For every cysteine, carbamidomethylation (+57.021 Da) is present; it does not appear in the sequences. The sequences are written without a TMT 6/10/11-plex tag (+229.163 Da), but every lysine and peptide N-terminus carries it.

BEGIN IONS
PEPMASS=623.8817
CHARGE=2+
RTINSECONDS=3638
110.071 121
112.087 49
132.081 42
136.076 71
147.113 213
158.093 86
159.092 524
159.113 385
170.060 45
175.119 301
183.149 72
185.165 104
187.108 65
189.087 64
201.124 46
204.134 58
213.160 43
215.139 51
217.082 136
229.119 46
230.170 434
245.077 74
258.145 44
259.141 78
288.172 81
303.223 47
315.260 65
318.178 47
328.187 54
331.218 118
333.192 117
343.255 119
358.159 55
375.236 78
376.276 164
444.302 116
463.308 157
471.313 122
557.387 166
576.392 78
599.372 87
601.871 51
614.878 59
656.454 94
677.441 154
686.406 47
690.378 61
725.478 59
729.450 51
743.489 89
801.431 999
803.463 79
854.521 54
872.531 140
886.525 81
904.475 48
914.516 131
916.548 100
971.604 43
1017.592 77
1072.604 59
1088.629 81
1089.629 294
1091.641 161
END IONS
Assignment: TLLVSEVTR (99%)
Elemental formula: C52[13C]4H100N13[15N]O17
Error: -0.6 ppm
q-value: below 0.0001
From protein: SH3 domain-binding protein 4 (SH3BP4, Q9P0V3)
Measured neutral mass: 1245.749 Da
Peaks accounted for:
| m/z | ion |
|---|---|
| 175.119 | y1 |
| 375.236 | y3 |
| 690.378 | y6 |
| 803.463 | y7 |
| 916.548 | y8 |
| 331.218 | b1 |
| 444.302 | b2 |
| 557.387 | b3 |
| 656.454 | b4 |
| 743.489 | b5 |
| 872.531 | b6 |
| 971.604 | b7 |
| 158.093 | y1-NH3 |
| 259.141 | y2-NH3 |
| 725.478 | b5-H2O |
| 854.521 | b6-H2O |
| 303.223 | a1 |
| 614.878 | parent-H2O 2+ |
| 112.087 | imm R-NH3 |
| 230.170 | intact tag |

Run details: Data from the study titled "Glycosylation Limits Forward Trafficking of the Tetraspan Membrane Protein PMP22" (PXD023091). The sample material stems from Homo sapiens. Experimental condition: strain: HEK293; material: cell lysate; treatment: anti-myc co-immunoprecipitation (PMP22 bait); extract: anti-myc immunoprecipitate; method: TMT 6-plex, MudPIT LC-MS/MS. Digest: trypsin. The experiment used HCD for fragmentation.